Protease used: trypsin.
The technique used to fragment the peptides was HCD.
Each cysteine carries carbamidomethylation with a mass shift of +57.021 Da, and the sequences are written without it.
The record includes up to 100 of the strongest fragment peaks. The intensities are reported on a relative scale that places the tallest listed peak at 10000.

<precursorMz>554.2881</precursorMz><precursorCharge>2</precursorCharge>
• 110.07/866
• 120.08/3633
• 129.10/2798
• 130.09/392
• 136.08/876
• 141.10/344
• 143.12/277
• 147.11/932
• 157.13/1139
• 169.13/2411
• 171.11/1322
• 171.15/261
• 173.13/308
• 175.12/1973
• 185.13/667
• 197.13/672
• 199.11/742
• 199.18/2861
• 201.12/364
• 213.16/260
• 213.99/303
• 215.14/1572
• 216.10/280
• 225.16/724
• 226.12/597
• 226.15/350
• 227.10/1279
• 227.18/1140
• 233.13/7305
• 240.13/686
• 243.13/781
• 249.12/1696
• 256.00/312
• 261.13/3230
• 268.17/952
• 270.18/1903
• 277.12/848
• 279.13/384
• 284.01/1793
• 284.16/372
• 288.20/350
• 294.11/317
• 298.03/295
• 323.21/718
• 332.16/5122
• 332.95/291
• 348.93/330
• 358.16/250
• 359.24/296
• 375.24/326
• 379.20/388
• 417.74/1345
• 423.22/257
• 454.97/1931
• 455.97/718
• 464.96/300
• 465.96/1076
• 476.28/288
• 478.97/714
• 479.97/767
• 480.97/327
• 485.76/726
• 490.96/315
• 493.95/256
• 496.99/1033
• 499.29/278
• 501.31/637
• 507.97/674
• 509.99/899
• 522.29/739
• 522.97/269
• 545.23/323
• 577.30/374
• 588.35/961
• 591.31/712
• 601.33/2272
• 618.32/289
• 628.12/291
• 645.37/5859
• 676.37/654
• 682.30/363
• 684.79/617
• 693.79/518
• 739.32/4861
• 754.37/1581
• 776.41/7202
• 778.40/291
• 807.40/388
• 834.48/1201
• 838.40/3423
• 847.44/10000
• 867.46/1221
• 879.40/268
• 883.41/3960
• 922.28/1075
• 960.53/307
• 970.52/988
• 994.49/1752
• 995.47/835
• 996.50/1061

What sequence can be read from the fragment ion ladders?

The precursor appears at m/z 554.2881 with charge 2+; its neutral mass is 1106.562 Da.

y-ion series, C-terminus onward, starting at 19.018 (water plus a proton):
y1 175.12: +156.10 = R
y2 288.20: +113.08 = L/I
y3 359.24: +71.04 = A
y5 501.31: +142.07 = possibly A + A
y6 588.35: +87.04 = S
y7 645.37: +57.02 = G
y8 776.41: +131.04 = M
y9 847.44: +71.03 = A
y10 960.53: +113.09 = L/I
From the last y ion up to MH+: 147.04 = M(+15.99)

The b series goes from the N-terminus, and its starting value is a proton (1.007):
b2 261.13: +260.12 = a mass that would fit L/I + M(+15.99), or P + Y
b3 332.16: +71.03 = A

Reading, N- to C-terminus: M(+15.99)LAMGS[142.07]ALR (unresolved stretches are given as masses). L stands for leucine or isoleucine, which have the same mass.

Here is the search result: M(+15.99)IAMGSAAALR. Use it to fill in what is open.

AA accounts for the 142.07 gap (calc. 142.074).
Its calculated mass is 1106.558 Da, and the precursor gives 1106.562.

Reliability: almost certain, 99%
Peak assignments: y1 175.12, y2 288.20, y3 359.24, y5 501.31, y6 588.35, y7 645.37, y8 776.41, y9 847.44, y10 960.53, b2 261.13, b3 332.16, b2-CH4SO 197.13, b3-CH4SO 268.17, a2 233.13, parent-CH4SO²⁺ 522.29, internal-GSA 216.10